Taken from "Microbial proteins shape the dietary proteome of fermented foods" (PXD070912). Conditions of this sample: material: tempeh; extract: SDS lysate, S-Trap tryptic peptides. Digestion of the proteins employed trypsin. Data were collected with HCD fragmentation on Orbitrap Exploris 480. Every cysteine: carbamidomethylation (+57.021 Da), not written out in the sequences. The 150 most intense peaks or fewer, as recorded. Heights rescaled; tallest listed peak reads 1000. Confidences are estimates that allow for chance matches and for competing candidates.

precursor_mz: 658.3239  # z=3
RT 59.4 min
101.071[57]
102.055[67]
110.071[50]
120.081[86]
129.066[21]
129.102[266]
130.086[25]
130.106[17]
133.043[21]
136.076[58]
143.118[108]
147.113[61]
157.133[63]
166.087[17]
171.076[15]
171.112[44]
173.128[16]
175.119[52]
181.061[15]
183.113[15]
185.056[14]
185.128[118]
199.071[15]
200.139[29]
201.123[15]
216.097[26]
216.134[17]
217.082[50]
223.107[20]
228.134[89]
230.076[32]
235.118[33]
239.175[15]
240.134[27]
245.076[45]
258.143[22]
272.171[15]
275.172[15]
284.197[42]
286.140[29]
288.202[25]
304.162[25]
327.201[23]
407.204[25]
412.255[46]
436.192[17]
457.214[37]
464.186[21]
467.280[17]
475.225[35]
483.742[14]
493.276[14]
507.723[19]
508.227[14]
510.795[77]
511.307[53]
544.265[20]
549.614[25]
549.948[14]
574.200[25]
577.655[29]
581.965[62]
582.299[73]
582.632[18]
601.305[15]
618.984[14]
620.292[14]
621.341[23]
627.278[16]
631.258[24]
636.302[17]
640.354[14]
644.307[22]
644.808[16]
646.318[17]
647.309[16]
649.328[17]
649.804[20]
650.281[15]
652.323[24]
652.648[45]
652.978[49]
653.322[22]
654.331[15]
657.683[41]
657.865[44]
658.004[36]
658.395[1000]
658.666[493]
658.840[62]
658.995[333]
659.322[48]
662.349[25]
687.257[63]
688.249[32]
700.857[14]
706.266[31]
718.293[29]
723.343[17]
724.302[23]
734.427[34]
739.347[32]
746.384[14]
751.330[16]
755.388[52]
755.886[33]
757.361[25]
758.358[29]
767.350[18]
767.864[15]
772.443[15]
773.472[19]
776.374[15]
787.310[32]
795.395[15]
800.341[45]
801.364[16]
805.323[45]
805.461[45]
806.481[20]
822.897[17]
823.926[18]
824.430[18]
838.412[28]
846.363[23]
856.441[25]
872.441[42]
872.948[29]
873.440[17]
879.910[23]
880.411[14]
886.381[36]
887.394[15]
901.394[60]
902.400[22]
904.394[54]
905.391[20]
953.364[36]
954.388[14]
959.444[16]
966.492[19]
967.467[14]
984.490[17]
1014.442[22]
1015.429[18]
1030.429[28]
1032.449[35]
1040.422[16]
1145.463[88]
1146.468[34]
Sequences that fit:
- DNPHWTSDSKALQAFQK, 99%
Elemental formula: C87H129N25O28
Monoisotopic mass: 1971.9439 Da
Backbone bonds with an ion: 14 of 16
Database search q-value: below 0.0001
Measured neutral mass: 1971.950 Da
Stretches of unproven order: D1-N2, S7-D8
Assignments: 147.113 y1 | 275.172 y2 | 493.276 y4 | 621.341 y5 | 734.427 y6 | 805.461 y7 | 467.280 y8(2+) | 510.795 y9(2+) | 662.349 y12(2+) | 755.388 y13(2+) | 823.926 y14(2+) | 549.614 y14(3+) | 872.441 y15(2+) | 581.965 y15(3+) | 230.076 b2 | 464.186 b4 | 650.281 b5 | 751.330 b6 | 953.364 b8 | 1040.422 b9 | 776.374 b14(2+) | 129.102 y1-H2O | 130.086 y1-NH3 | 258.143 y2-NH3 | 746.384 y13-H2O(2+) | 767.350 b14-H2O(2+) | 767.864 b14-NH3(2+) | 436.192 a4 | 652.323 precursor-H2O(3+) | 652.648 precursor-NH3(3+) | 724.302 int(PHWTSD) | 101.071 immonium Q | 110.071 immonium H | 120.081 immonium F | 130.106 y1-H2O+i | 549.948 y14(3+)+i | 582.299 y15(3+)+i | 582.632 y15(3+)+2i | 652.978 precursor-NH3(3+)+i | 755.886 y13(2+)+i | 824.430 y14(2+)+i | 872.948 y15(2+)+i